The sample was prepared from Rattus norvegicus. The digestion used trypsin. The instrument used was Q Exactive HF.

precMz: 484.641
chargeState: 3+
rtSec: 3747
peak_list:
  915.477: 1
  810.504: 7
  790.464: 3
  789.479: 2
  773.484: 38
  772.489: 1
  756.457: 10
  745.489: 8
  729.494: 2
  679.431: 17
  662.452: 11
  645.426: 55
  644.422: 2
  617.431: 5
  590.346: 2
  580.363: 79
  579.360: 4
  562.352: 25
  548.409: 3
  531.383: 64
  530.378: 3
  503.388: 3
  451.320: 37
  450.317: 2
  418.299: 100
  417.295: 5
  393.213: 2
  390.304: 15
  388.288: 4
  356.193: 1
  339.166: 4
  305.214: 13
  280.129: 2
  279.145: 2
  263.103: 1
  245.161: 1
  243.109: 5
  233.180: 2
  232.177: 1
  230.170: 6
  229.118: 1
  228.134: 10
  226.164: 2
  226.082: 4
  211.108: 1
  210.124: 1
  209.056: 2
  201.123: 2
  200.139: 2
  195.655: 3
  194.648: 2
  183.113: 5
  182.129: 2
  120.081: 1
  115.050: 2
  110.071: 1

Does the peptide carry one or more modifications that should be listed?
Yes. The peptide carries the following: a TMTpro tag on the N-terminus and a TMTpro tag on K7.

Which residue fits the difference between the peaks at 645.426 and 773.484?
Peak-to-peak difference 128.058; matches glutamine (Q), residue mass 128.059.

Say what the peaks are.
451.320 y1 +K(tmtpro), 226.164 y1²⁺, 580.363 y2 +E, 679.431 y3 +V, 418.299 b1 +(tmtpro)-I, 531.383 b2 +L, 645.426 b3 +N, 773.484 b4 +Q, 562.352 y2-H2O, 789.479 y4-H2O, 790.464 y4-NH3, 756.457 b4-NH3, 390.304 a1, 503.388 a2, 617.431 a3, 745.489 a4, 200.139 LN-CO internal, 201.123 VE-CO internal, 211.108 VE-H2O internal, 228.134 LN internal, 229.118 VE internal, 243.109 NQ internal, 356.193 LNQ internal, 305.214 whole tag

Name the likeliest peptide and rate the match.
(tmtpro)-ILNQVEK(tmtpro) 99%

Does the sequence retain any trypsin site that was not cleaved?
It has none.

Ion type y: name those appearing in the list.
y1, y2 and y3.

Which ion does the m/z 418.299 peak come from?
The m/z 418.299 peak is b1, meaning the first residue (I), charge 1+.

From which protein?
Rap guanine nucleotide exchange factor 2 (Rapgef2, F1M386), residues 234 to 240.